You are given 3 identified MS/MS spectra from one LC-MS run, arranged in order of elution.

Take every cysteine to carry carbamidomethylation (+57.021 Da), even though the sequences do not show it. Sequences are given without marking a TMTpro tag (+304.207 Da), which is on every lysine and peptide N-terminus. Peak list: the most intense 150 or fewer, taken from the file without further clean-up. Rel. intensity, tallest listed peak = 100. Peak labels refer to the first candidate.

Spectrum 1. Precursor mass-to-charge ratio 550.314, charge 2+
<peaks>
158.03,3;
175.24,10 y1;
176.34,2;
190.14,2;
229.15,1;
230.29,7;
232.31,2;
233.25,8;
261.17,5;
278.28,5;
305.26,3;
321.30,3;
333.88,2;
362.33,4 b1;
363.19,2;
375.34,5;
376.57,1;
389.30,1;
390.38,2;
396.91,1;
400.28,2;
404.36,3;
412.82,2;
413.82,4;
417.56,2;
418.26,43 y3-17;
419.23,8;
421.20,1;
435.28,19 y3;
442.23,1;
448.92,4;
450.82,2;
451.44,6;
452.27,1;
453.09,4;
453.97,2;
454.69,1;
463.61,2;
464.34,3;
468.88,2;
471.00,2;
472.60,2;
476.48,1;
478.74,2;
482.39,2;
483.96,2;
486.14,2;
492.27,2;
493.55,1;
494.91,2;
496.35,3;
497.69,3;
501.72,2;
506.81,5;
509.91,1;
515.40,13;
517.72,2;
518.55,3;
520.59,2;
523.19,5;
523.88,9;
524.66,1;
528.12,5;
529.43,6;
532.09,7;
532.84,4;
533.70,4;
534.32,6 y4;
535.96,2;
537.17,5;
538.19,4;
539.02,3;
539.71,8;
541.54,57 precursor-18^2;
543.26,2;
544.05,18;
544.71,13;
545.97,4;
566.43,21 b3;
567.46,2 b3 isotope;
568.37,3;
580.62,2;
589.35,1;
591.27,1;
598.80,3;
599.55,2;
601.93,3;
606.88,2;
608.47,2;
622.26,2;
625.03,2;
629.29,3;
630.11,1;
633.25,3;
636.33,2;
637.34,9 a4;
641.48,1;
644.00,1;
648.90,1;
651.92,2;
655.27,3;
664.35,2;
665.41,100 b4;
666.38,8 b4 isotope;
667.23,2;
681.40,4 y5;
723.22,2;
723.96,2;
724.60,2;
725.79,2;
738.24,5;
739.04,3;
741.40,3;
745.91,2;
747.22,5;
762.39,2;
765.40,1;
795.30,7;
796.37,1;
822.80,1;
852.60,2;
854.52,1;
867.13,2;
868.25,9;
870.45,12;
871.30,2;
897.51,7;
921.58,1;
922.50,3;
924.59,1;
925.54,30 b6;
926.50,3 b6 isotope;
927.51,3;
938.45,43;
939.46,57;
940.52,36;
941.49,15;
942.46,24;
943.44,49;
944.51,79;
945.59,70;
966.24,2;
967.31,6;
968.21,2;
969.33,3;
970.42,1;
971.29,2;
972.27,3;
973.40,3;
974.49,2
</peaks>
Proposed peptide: GGFVPYR
How sure: almost certain, 98%
PTMs: only the fixed ones; Chemical formula: C46[13C]7H79N11[15N]2O12; Bonds covered: 5 of 6; From protein: Chromosome-associated kinesin KIF4A (KIF4A, O95239); Precursor neutral mass: 1098.613 Da

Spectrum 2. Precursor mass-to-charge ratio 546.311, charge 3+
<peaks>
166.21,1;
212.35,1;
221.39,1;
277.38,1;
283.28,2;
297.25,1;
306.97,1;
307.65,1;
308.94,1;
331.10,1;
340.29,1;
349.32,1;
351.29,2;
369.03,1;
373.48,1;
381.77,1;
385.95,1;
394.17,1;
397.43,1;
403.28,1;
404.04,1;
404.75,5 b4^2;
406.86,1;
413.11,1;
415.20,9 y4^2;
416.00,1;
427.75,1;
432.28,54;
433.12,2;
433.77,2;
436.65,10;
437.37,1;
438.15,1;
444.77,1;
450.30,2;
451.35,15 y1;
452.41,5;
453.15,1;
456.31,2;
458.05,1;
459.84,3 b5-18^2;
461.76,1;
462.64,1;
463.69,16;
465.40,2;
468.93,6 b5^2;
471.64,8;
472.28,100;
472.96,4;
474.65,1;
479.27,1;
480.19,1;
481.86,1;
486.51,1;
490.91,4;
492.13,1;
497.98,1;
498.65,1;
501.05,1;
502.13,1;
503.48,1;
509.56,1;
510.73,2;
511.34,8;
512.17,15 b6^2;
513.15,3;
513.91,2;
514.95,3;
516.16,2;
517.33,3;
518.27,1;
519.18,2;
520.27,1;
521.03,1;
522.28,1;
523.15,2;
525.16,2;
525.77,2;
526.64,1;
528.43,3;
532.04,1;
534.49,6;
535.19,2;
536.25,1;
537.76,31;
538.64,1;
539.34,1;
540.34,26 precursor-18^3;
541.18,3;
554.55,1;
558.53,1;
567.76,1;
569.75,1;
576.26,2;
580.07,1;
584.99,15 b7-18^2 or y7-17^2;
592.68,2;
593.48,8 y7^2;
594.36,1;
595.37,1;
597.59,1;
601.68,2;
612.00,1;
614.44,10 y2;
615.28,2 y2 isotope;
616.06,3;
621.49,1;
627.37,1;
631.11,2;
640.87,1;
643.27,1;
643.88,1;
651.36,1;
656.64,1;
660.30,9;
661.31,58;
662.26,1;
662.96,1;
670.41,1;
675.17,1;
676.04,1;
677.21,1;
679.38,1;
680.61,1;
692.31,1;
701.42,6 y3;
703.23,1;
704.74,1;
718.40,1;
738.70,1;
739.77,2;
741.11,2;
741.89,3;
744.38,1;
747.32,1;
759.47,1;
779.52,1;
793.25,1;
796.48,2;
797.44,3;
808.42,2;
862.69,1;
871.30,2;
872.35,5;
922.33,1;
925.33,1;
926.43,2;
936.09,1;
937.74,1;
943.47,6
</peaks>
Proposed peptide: FVEQQSYK
How sure: almost certain, 98%
PTMs: only the fixed ones; Chemical formula: C63[13C]14H119N13[15N]4O21; Bonds covered: 5 of 7; From protein: Protein SCAF11 (SCAF11, Q99590); Precursor neutral mass: 1635.911 Da

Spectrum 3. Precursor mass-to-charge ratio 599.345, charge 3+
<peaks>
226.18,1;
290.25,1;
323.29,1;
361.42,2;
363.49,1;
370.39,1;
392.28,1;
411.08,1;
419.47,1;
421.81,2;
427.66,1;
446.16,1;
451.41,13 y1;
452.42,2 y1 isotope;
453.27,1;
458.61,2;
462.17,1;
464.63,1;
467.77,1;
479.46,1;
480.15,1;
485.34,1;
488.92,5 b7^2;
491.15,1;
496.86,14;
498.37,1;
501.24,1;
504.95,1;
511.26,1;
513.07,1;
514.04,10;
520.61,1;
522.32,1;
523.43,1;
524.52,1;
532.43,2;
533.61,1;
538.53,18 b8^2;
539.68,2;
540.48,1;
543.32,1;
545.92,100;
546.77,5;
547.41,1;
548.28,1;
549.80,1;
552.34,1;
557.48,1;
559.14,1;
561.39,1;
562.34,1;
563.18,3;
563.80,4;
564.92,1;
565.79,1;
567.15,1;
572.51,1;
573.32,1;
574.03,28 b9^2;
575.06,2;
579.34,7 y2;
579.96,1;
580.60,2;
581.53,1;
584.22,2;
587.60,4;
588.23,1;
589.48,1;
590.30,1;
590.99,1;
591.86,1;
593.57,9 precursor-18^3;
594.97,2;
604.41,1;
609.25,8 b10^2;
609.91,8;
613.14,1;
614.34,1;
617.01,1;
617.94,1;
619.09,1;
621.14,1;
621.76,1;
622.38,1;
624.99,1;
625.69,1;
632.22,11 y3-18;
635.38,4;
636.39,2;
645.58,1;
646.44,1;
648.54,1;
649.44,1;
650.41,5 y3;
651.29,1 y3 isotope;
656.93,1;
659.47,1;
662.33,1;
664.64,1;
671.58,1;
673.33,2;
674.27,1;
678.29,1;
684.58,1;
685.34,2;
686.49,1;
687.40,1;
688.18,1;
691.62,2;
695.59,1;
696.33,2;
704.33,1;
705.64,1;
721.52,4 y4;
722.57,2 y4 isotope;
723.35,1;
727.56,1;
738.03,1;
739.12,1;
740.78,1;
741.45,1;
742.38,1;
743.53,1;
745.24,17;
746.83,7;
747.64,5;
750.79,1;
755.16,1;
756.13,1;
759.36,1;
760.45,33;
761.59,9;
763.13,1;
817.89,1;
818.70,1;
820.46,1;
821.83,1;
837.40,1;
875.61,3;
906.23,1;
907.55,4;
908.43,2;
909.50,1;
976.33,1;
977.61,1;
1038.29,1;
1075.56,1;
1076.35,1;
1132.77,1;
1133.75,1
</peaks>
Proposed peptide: SPDPFGAVAAQK
How sure: highly likely, 90%
PTMs: only the fixed ones; Chemical formula: C69[13C]14H132N16[15N]4O23; Bonds covered: 5 of 11; From protein: TSC22 domain family protein 4 (TSC22D4, Q9Y3Q8); Precursor neutral mass: 1795.013 Da

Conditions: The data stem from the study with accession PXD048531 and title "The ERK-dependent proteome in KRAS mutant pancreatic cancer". The sample under study is from Homo sapiens. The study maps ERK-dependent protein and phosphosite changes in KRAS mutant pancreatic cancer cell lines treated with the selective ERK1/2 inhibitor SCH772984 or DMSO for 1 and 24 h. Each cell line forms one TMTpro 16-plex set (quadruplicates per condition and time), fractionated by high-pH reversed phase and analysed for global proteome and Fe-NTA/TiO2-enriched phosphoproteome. Conditions of this sample: material: cultured cells; health: pancreatic ductal adenocarcinoma (KRAS mutant); extract: total peptides (global proteome); multiplexed conditions: SCH772984 1 uM vs vehicle (DMSO), 1 h and 24 h; fraction: 8. For digestion, trypsin was used. Measured on Orbitrap Fusion Lumos (CID). Fragment m/z values are accurate only to about 0.5.